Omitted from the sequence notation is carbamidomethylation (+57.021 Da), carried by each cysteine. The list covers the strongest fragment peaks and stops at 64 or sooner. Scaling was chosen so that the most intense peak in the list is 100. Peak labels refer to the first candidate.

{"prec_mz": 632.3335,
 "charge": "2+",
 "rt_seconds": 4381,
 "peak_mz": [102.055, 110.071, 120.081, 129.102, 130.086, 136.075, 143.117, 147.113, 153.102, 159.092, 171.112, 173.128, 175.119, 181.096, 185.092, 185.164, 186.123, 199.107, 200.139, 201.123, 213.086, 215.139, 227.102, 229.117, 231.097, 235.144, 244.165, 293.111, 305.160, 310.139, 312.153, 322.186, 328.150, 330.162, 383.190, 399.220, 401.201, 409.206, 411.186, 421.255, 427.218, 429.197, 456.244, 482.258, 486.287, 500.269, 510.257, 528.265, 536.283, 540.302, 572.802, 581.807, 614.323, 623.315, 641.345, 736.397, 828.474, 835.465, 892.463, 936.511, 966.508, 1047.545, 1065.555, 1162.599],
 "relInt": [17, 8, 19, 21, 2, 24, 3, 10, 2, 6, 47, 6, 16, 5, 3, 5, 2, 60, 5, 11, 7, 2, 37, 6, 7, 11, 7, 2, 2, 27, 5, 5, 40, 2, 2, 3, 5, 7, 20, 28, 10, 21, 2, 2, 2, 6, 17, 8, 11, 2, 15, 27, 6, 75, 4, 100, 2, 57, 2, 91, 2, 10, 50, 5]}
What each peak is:
y1 +R 175.119
y2 +F 322.186
y3 +V 421.255
y4 +D 536.283
y5 +S 623.315
y6 +I 736.397
y7 +V 835.465
y8 +T 936.511
y9 +E 1065.555
y10 +P 1162.599
y10 2+ 581.807
b2 +TP 199.107
b3 +E 328.150
b4 +T 429.197
b5 +V 528.265
b6 +I 641.345
y2-NH3 305.160
y9-H2O 1047.545
y10-H2O 2+ 572.802
b2-H2O 181.096
b3-H2O 310.139
b4-H2O 411.186
b5-H2O 510.257
a2 171.112
a4 401.201
a5 500.269
TV-CO internal 173.128
TV internal 201.123
ET-H2O internal 213.086
PE internal 227.102
ET internal 231.097
PETV internal 427.218
PETVI internal 540.302
Imm-E 102.055
Imm-F 120.081
Leading candidate: TPETVISDVFR
Conf.: very strong
Modified residues: none | Molecular formula: C56H90N14O19 | Calculated mass: 1262.6507 Da | Intensity explained: 85% | Source protein: Uncharacterized protein (A0A7M7Q3P4) | Position in protein: 629-639 | Species: Nasonia vitripennis | Neutral mass: 1262.652 Da | Order not fixed by the main ion series: none

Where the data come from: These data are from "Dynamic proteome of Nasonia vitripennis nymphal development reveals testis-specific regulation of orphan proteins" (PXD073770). Species of origin: Nasonia vitripennis. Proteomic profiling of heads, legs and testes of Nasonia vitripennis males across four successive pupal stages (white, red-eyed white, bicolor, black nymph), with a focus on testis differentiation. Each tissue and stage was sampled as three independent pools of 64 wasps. Enzyme used for proteolysis: trypsin. Acquired on Q Exactive HF.